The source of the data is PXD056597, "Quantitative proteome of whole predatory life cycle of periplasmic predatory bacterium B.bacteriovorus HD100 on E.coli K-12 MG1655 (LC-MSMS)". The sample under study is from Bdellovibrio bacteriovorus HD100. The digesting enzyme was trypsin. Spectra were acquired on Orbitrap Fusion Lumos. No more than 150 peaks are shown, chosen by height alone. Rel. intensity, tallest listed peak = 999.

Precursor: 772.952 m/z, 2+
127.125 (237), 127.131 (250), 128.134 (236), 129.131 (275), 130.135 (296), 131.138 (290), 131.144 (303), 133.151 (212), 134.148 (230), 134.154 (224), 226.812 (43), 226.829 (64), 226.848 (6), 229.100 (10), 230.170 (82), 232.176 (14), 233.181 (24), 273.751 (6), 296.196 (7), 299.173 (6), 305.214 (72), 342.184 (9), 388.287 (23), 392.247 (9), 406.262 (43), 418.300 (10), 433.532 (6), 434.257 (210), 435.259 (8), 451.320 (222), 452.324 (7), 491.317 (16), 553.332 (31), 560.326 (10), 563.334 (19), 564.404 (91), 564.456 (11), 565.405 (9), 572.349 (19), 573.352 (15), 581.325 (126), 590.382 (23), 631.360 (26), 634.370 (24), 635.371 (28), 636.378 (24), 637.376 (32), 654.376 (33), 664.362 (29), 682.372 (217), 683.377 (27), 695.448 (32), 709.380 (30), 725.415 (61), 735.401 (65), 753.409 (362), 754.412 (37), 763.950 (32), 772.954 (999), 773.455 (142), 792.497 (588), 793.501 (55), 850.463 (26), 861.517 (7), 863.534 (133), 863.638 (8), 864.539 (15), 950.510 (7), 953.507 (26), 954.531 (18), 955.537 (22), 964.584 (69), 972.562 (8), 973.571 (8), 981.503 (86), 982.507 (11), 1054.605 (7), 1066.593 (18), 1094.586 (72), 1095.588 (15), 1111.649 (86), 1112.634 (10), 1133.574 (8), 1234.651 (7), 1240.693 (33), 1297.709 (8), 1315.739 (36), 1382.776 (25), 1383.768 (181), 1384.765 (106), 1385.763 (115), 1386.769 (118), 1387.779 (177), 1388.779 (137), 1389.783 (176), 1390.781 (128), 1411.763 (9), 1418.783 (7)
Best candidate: (tmtpro)-EFTAPMLK(tmtpro)
Reliability: 99%
Lower-ranked matches: nothing close
Modifications: a TMTpro tag on the N-terminus and a TMTpro tag on K8
Elemental formula: C59[13C]14H119N11[15N]4O18S
Monoisotopic mass: 1543.8929 Da
Share of listed intensity explained: 77%
Cleavages seen: 7 of 7
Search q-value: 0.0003
Source protein: Elongation factor G 1 (fusA1, Q6MJ13)
Location: 539-546
Protein's organism: Bdellovibrio bacteriovorus
Measured neutral mass: 1543.889 Da
Residues whose order the peaks leave open: none
Peaks accounted for: 772.95 = precursor^2 | 792.50 = y4 | 753.41 = b4 | 131.14 = tag reporter | 130.14 = tag reporter | 131.14 = tag reporter | 129.13 = tag reporter | 127.13 = tag reporter | 127.13 = tag reporter | 128.13 = tag reporter | 134.15 = tag reporter | 134.15 = tag reporter | 451.32 = y1 | 682.37 = b3 | 133.15 = tag reporter | 434.26 = b1 | 773.46 = precursor^2 iso1 | 863.53 = y5 | 581.33 = b2 | 564.40 = y2 | 981.50 = b6 | 1111.65 = y7 | 1094.59 = b7 | 305.21 = cleaved tag | 964.58 = y6 | 735.40 = b4-H2O | 725.42 = a4 | 793.50 = y4 iso1 | 406.26 = a1 | 754.41 = b4 iso1 | 654.38 = a3 | 763.95 = precursor-H2O^2 | 695.45 = y3 | 553.33 = a2 | 664.36 = b3-H2O | 683.38 = b3 iso1 | 953.51 = a6 | 850.46 = b5 | 1066.59 = a7 | 1095.59 = b7 iso1 | 864.54 = y5 iso1 | 982.51 = b6 iso1 | 229.10 = int PM | 342.18 = int PML | 565.41 = y2 iso1 | 435.26 = b1 iso1 | 452.32 = y1 iso1